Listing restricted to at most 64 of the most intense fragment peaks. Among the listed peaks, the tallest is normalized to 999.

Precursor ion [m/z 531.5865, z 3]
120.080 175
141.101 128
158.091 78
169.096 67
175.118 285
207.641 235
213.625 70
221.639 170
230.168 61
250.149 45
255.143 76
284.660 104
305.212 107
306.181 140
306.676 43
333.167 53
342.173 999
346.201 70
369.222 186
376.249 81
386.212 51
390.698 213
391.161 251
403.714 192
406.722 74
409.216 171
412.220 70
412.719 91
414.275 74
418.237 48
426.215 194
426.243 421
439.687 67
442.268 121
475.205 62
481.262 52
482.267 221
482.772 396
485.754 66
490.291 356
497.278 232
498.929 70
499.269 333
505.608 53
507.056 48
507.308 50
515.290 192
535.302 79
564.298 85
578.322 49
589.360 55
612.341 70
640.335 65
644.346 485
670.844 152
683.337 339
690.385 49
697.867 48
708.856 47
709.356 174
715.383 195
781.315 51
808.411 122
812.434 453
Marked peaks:
175.118,y1
426.243,y4
213.625,y4++
497.278,y5
644.346,y6
715.383,y7
812.434,y8
406.722,y8++
442.268,b1
221.639,b1++
250.149,b2++
781.315,b4
391.161,b4++
439.687,b5++
475.205,b6++
158.091,y1-NH3
255.143,y2-NH3
409.216,y4-NH3
284.660,b3-H3PO4++
683.337,b4-H3PO4
342.173,b4-H3PO4++
390.698,b5-H3PO4++
426.215,b6-H3PO4++
414.275,a1
498.929,prec-H3PO4+++
141.101,int(PA-CO)
169.096,int(PA)
120.080,imm. F
305.212,whole tag
First choice: [TMTpro]-HGS[Phospho]DPAFAPGPR
Reliability: 99%
Alternatives: none
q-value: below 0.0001
Organism: Homo sapiens
Observed mass: 1591.738 Da
Residues whose order the peaks leave open: S3-D4, P9-P11

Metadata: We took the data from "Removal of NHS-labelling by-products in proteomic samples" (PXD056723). The study covers Homo sapiens and Bos taurus. Conditions of this sample: strain: Expi293; material: cell line tryptic peptides; treatment: pooled quench conditions; extract: phosphopeptide enriched (Zr IMAC); pooled channels: Tris, hydroxylamine, methylamine quench. Protein digestion was performed with trypsin. The instrument in this experiment was Orbitrap Ascend; ions were fragmented by HCD.